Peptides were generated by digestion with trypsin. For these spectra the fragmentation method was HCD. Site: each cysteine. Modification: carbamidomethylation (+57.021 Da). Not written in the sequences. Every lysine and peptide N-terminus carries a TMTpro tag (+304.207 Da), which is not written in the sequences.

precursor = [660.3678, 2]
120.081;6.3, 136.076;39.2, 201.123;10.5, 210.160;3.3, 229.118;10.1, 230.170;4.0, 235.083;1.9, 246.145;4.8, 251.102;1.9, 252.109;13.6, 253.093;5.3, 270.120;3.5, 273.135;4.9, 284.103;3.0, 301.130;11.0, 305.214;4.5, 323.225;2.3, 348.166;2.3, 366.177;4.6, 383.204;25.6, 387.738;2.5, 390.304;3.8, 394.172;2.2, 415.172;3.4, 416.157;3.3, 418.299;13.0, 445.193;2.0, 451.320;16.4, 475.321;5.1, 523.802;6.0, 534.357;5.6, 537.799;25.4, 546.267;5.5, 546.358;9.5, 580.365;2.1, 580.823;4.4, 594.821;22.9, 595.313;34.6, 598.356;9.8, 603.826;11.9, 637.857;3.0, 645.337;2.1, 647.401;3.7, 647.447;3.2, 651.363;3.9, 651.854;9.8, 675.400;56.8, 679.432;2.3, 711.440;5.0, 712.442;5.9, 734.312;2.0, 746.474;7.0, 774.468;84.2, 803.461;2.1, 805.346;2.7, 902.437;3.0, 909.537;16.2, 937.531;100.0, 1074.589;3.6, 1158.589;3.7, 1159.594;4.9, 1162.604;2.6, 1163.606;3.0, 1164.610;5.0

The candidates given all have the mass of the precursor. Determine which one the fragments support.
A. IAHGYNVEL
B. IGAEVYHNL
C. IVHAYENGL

Answer B: IGAEVYHNL.

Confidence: secure, 99%
Ion assignments: y2 = 246.145, y3 = 383.204, y4 = 546.267, y5 = 645.337, y8 = 902.437, b1 = 418.299, b2 = 475.321, b3 = 546.358, b4 = 675.400, b5 = 774.468, b6 = 937.531, b7 = 1074.589, b7++ = 537.799, b8++ = 594.821, y2-NH3 = 229.118, y3-NH3 = 366.177, a1 = 390.304, a4 = 647.401, a5 = 746.474, a6 = 909.537, precursor-H2O++ = 651.363, precursor-NH3++ = 651.854, int. HN = 252.109, int. YH-CO = 273.135, int. YH = 301.130, int. YHN = 415.172, imm. Y = 136.076, whole tag = 305.214